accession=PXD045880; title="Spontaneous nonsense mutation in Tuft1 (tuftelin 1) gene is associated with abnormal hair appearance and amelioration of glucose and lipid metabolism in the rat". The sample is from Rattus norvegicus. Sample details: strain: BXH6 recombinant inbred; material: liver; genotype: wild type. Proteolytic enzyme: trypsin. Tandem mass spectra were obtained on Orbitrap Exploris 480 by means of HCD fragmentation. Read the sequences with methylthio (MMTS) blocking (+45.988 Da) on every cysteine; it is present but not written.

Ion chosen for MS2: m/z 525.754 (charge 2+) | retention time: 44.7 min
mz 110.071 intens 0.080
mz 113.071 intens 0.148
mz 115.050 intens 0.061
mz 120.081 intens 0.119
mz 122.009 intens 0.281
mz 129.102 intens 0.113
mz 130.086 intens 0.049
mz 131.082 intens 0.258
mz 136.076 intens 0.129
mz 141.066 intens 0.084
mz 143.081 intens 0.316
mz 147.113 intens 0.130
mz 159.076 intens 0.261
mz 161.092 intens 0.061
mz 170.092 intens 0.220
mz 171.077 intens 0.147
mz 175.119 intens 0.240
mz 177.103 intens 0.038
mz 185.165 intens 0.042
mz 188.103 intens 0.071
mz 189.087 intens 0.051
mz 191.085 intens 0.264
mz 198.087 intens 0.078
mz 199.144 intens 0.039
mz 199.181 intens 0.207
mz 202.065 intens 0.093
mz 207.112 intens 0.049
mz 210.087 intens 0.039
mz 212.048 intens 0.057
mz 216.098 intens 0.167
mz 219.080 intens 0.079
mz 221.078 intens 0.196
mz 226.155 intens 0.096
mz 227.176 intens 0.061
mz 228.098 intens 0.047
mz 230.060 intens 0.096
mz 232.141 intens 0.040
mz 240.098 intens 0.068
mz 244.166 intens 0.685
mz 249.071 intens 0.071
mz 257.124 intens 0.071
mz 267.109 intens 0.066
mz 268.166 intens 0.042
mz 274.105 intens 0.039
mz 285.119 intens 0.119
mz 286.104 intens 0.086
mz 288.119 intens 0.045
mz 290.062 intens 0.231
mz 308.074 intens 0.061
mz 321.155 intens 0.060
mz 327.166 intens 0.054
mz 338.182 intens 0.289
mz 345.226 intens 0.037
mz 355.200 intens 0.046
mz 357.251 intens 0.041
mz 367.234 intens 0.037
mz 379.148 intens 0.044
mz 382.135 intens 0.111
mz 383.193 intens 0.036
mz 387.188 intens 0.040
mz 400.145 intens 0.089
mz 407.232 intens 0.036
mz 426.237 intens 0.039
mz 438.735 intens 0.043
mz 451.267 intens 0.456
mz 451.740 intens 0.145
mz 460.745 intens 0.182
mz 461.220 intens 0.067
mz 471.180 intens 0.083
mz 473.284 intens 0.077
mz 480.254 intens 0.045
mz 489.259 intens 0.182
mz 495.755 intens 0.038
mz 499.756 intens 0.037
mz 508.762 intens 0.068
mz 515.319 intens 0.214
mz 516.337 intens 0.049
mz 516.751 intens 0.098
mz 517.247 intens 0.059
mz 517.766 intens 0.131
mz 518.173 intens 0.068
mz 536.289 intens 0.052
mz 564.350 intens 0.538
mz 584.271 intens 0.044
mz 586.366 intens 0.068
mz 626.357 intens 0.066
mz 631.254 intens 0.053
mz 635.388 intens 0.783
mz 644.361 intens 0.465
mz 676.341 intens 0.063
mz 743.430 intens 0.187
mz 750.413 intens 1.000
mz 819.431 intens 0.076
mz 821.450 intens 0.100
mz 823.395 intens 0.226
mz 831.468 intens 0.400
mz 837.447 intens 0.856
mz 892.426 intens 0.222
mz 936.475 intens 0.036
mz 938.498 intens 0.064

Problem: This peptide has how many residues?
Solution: It contains 10 residues.

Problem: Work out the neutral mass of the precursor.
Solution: Using (m/z − 1.00728) × 2, the mass is 1049.493 Da.

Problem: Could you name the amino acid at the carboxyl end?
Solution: Lysine [K].

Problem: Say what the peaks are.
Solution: 129.102 y(1)-H2O | 130.086 y(1)-NH3 | 131.082 a(2) | 141.066 b(2)-H2O | 147.113 y(1) | 159.076 b(2) | 226.155 y(2)-H2O | 244.166 y(2) | 288.119 EGT internal | 290.062 b(3)-H2O | 308.074 b(3) | 357.251 y(3) | 387.188 VEGT internal | 515.319 y(5) | 516.751 parent-H2O²⁺ | 518.173 b(5)-H2O | 626.357 y(6)-H2O | 644.361 y(6) | 743.430 y(7) | 892.426 y(8)

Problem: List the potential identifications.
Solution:
* GTCVEGTIPK - 99%

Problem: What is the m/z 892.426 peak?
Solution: The ion y(8) accounts for m/z 892.426: the last 8 residues (CVEGTIPK), charge 1+.

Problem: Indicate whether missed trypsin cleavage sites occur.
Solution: Zero missed sites.

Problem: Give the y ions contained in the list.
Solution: y1, y2, y3, y5, y6, y7 and y8.

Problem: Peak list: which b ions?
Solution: b2 and b3.